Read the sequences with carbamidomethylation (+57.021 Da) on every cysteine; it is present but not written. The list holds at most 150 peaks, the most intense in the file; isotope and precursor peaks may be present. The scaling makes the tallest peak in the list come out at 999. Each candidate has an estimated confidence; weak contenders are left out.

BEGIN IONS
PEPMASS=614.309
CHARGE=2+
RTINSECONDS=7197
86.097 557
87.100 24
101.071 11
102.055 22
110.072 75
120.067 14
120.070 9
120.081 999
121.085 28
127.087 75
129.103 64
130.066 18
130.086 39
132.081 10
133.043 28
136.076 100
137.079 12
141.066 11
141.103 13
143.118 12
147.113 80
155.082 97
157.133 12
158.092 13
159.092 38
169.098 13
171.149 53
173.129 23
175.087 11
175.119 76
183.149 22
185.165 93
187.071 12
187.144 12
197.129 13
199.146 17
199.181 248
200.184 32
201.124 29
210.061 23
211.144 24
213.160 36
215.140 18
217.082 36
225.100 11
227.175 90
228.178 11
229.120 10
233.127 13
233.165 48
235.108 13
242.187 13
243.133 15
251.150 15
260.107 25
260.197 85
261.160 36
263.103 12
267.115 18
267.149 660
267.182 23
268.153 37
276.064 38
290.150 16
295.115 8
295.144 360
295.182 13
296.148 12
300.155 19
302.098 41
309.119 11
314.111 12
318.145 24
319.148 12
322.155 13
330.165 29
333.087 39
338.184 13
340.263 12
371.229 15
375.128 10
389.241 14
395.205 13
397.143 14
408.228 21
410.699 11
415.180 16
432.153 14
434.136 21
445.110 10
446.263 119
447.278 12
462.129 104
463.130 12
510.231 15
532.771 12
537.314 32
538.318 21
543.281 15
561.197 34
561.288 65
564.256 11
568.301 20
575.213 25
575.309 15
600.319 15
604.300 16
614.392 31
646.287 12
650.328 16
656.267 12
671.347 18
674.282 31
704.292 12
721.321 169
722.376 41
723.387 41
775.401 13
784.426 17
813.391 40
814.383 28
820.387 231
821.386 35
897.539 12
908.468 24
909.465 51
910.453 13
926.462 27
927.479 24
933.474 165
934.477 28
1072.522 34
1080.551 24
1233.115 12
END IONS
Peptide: FFIVCDGELK [firm]
PTMs: only the fixed ones | Molecular formula: C57H86N12O16S | Matched intensity: 66% | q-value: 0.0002 | Protein: Uncharacterized integrin beta-like protein C05D9.3 (C05D9.3, Q9GYK2) | Organism: Caenorhabditis elegans
Labelled peaks: y1+ +K = 147.11 | y2+ +L = 260.20 | y3+ +E = 389.24 | y4+ +G = 446.26 | y5+ +D = 561.29 | y6+ +C = 721.32 | y7+ +V = 820.39 | y7++ = 410.70 | y8+ +I = 933.47 | y9+ +F = 1080.55 | b2+ +FF = 295.14 | b3+ +I = 408.23 | y1-H2O+ = 129.10 | y1-NH3+ = 130.09 | y2-H2O+ = 242.19 | y3-H2O+ = 371.23 | y5-H2O+ = 543.28 | y6-NH3+ = 704.29 | a2+ = 267.15 | int(IV-CO) = 185.17 | int(GE) = 187.07 | int(IV) = 213.16 | int(EL-CO) = 215.14 | int(FI-CO) = 233.17 | int(EL) = 243.13 | int(VC) = 260.11 | int(FI) = 261.16 | int(CD) = 276.06 | int(GEL) = 300.16 | int(DGE) = 302.10 | int(CDG) = 333.09 | int(DGEL) = 415.18 | int(VCDG) = 432.15 | int(CDGE) = 462.13 | immonium L/I = 86.10 | immonium E = 102.06 | immonium F = 120.08 | immonium C(cam) = 133.04 | immonium L/I 13C = 87.10 | immonium F 13C = 121.09 | a2+ 13C = 268.15 | b2+ 13C = 296.15 | int(CDGE) 13C = 463.13 | y7+ 13C = 821.39 | y8+ 13C = 934.48

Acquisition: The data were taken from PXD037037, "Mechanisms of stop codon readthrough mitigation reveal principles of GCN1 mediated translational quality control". The study covers Caenorhabditis elegans and Homo sapiens. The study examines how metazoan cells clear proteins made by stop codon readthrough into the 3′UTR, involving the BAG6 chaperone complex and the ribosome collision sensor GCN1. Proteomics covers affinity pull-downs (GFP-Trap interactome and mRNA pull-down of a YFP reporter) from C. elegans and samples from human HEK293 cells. The proteins had been digested by trypsin. Which instrument and fragmentation? Q Exactive HF and HCD.